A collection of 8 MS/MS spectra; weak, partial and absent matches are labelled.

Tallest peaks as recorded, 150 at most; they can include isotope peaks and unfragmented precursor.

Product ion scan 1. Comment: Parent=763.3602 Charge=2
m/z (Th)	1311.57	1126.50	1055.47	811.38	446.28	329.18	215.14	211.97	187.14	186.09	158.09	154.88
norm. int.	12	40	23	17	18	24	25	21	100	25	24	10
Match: TINAADESYDALSR (confidence 90%)
Elemental formula: C63H100N18O26
Theoretical neutral mass: 1524.7056 Da
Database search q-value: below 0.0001
Annotation:
* 187.14 = a2
* 1126.50 = y10
* 215.14 = b2
* 186.09 = int. NA
* 158.09 = y1-NH3
* 329.18 = b3
* 1055.47 = y9
* 446.28 = y4
* 811.38 = y7
* 1311.57 = y12

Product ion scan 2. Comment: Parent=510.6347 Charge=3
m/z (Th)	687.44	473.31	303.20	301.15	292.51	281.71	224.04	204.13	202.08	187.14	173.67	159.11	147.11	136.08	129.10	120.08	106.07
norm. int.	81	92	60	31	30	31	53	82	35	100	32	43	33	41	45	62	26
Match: VSNLSQTITIGLVGK (confidence 90%)
Elemental formula: C67H120N18O22
Theoretical neutral mass: 1528.8825 Da
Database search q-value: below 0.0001
Annotation:
* 473.31 = y5
* 204.13 = y2
* 687.44 = y7
* 303.20 = y3
* 129.10 = y1-H2O
* 159.11 = a2
* 202.08 = int. SN
* 147.11 = y1
* 301.15 = b3

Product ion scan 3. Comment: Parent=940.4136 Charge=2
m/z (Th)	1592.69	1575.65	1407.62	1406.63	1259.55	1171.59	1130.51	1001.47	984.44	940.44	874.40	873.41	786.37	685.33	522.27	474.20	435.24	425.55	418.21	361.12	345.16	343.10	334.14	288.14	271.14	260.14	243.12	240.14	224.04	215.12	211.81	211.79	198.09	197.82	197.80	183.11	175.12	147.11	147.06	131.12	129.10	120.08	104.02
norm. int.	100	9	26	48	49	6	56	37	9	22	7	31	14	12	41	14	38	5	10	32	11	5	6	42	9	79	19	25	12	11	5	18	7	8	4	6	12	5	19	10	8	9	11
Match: LC[+71.0371]GEFEEQSTYSPYR (confidence 45%); alternatively IC[+71.0371]GEFEEQSTYSPYR (confidence 45%)
Mass alone cannot separate the I and L versions.
Annotation (first sequence):
* 1592.69 = y13
* 260.14 = a2
* 1130.51 = y9
* 1259.55 = y10
* 1406.63 = y11
* 288.14 = b2
* 522.27 = y4
* 435.24 = y3
* 1001.47 = y8
* 361.12 = int. C[+71.0371]GE
* 873.41 = y7
* 786.37 = y6
* 474.20 = b4
* 175.12 = y1
* 685.33 = y5
* 345.16 = b3
* 418.21 = y3-NH3
* 120.08 = imm. F
* 1575.65 = y13-NH3
* 984.44 = y8-NH3
* 334.14 = int. GEF

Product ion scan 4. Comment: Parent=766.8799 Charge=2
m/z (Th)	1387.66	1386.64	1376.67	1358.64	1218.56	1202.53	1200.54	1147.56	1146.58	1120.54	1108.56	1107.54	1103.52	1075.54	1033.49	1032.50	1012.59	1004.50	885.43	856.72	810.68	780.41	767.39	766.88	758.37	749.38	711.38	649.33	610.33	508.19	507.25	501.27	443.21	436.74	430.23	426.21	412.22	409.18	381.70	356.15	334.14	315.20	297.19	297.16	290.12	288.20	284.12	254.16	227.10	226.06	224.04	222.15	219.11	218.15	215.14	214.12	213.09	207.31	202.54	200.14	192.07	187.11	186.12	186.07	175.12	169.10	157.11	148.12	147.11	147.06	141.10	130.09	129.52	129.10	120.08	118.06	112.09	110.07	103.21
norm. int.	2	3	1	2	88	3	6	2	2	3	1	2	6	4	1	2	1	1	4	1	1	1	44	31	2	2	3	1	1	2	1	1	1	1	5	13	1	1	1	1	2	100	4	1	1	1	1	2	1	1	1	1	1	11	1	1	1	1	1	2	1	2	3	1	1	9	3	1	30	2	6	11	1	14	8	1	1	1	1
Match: RPGDIATC[+71.0371]FADPAK (confidence 90%)
Annotation:
* 315.20 = y3
* 1218.56 = b11
* 766.88 = parent^2
* 147.11 = y1
* 129.10 = y1-H2O
* 426.21 = b4
* 218.15 = y2
* 130.09 = y1-NH3
* 169.10 = int. PA
* 120.08 = imm. F
* 1200.54 = b11-H2O
* 1103.52 = b10
* 141.10 = int. PA-CO
* 430.23 = y4
* 297.19 = y3-H2O
* 1075.54 = a10
* 885.43 = b8
* 1386.64 = b13
* 711.38 = b7
* 1358.64 = y13-H2O
* 1032.50 = b9
* 254.16 = b2
* 200.14 = y2-H2O
* 1107.54 = y10
* 758.37 = parent-NH3^2
* 334.14 = int. FAD
* 508.19 = int. C[+71.0371]FAD
* 1387.66 = b13 iso1
* 501.27 = y5
* 1004.50 = a9
* 284.12 = int. ADP
* 610.33 = b6
* 412.22 = y4-H2O
* 443.21 = b8^2
* 112.09 = imm. R-NH3
* 409.18 = b4-NH3
* 148.12 = y1 iso1
* 219.11 = int. FA
* 213.09 = int. DP

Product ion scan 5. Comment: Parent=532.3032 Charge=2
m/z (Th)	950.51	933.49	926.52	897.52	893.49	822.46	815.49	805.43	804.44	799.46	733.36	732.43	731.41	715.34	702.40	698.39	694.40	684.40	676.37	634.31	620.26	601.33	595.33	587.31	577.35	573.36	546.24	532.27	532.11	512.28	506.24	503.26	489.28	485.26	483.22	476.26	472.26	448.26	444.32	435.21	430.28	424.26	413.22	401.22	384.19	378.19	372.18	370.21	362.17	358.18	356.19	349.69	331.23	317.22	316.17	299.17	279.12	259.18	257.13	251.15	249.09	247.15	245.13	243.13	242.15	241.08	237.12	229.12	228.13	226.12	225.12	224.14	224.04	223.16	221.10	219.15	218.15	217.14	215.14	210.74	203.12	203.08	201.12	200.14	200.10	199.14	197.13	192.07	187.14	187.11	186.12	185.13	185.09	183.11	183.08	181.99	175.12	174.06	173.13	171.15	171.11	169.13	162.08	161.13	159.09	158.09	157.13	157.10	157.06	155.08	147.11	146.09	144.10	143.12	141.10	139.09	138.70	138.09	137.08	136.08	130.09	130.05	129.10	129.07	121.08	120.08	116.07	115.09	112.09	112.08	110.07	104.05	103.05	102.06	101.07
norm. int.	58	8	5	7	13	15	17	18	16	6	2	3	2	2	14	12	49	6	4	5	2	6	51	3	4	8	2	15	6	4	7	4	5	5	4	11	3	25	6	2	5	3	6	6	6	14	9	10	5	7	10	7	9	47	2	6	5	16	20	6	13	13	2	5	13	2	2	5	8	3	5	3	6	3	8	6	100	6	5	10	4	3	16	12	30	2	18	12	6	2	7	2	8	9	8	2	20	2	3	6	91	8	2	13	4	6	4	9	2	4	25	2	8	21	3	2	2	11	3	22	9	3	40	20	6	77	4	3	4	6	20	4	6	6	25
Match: LGAQVFMIGK (confidence 99%)
Elemental formula: C49H82N12O12S
Theoretical neutral mass: 1062.5896 Da
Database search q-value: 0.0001
Annotation:
* 171.11 = b2
* 120.08 = imm. F
* 950.51 = y9
* 595.33 = y5
* 694.40 = y6
* 317.22 = y3
* 129.10 = y1-H2O
* 448.26 = y4
* 101.07 = imm. Q
* 147.11 = y1
* 143.12 = a2
* 257.13 = int. GAQ
* 805.43 = y7-NH3
* 822.46 = y7
* 378.19 = int. VFM
* 893.49 = y8
* 242.15 = b3
* 356.19 = int. GAQV
* 370.21 = b4
* 130.09 = y1-NH3
* 933.49 = y9-NH3
* 506.24 = int. QVFM
* 186.12 = y2-H2O
* 121.08 = imm. F iso1
* 299.17 = int. AQV
* 104.05 = imm. M
* 224.14 = b3-H2O
* 187.11 = y2-NH3

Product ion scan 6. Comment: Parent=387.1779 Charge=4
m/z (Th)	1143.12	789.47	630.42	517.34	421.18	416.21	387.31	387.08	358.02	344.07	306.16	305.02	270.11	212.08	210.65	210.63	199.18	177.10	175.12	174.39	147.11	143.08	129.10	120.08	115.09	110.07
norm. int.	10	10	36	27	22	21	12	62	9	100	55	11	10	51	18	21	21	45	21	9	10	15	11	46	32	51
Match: GFSYHHDAPLDMR (confidence 90%)
Elemental formula: C68H96N20O20S
Theoretical neutral mass: 1544.6830 Da
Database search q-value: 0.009
Annotation:
* 306.16 = y2
* 110.07 = imm. H
* 120.08 = imm. F
* 177.10 = a2
* 421.18 = y3
* 175.12 = y1

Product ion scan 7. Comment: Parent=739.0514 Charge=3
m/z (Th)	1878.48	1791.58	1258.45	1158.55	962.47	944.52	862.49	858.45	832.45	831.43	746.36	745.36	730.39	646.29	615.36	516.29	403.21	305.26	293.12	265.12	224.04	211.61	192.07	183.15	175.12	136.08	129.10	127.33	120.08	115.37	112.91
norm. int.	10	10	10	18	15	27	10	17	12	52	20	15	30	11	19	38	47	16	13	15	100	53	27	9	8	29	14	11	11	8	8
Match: KEDC[+71.0371]VVIGDQLLTDVLGGNR (confidence 90%)
Annotation:
* 831.43 = y8
* 403.21 = y4
* 516.29 = y5
* 730.39 = y7
* 944.52 = y9
* 615.36 = y6
* 1158.55 = b10
* 858.45 = b7
* 745.36 = b6
* 646.29 = b5
* 175.12 = y1

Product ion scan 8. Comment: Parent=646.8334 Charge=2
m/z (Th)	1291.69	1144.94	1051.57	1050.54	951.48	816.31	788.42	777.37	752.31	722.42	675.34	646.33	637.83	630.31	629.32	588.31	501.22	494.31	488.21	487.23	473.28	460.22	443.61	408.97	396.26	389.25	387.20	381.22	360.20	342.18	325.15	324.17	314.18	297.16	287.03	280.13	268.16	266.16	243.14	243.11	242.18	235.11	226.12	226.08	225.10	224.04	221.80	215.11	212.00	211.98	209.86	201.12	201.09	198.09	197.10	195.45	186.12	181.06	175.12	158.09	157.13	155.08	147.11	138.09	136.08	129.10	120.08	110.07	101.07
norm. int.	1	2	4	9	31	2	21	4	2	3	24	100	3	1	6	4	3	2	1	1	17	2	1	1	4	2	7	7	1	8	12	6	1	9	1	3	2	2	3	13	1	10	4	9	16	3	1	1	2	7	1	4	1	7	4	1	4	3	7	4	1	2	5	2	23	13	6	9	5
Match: QNVYLSDLANR (confidence 99%)
Elemental formula: C55H89N17O19
Theoretical neutral mass: 1291.6521 Da
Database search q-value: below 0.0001
Annotation:
* 951.48 = y8
* 675.34 = y6
* 136.08 = imm. Y
* 788.42 = y7
* 473.28 = y4
* 225.10 = b2-H2O
* 243.11 = b2
* 325.15 = b3-NH3
* 226.08 = b2-NH3
* 1050.54 = y9
* 342.18 = b3
* 175.12 = y1
* 324.17 = b3-H2O
* 101.07 = a1
* 588.31 = y5
* 158.09 = y1-NH3
* 201.12 = int. LS
* 637.83 = parent-H2O^2
* 488.21 = b4-NH3
* 487.23 = b4-H2O
* 360.20 = y3
* 215.11 = a2
* 314.18 = a3

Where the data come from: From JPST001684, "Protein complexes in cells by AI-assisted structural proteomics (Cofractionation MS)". The sample comes from Bacillus subtilis subsp. subtilis str. 168. Protein cleavage by trypsin. Spectra were acquired on Q Exactive.